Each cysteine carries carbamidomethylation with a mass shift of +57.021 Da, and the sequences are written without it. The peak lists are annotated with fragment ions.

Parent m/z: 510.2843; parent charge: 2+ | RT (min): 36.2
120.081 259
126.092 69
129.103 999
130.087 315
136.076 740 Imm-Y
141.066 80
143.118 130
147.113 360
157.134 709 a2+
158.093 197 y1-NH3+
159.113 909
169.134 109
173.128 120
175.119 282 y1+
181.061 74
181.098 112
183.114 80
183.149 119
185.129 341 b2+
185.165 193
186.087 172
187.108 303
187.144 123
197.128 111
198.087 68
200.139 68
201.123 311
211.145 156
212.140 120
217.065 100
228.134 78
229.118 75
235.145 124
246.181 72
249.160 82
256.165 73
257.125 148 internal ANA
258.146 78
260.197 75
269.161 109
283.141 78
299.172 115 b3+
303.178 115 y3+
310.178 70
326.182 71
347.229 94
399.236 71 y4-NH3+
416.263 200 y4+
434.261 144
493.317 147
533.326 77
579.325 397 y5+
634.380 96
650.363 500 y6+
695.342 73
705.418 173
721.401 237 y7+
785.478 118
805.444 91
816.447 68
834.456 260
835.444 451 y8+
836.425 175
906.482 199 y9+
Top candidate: LANAAYLGAR (confidence 99%)
Calculated mass: 1018.5560 Da
Error: -1.9 ppm
Cleavages seen: 8 of 9
Order taken from the database: G8-A9

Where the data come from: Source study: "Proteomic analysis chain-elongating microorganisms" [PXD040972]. A chain-elongating enrichment culture dominated by Clostridium kluyveri was grown in batch bioreactors with ethanol as the only substrate (or with added acetate or butyrate) to test whether the catabolic stoichiometry shifts, for example to direct ethanol-to-hexanoate conversion. Whole-cell shotgun proteomics compared biomass from the inoculum with samples taken at the start of later metabolic phases of the ethanol-only batch, each injected in technical replicate. Sample details: organism: Clostridium kluyveri-dominated enrichment culture; material: cell pellet; medium: mineral medium. Protease used: trypsin. The spectra come from Q Exactive, and fragmentation was by HCD.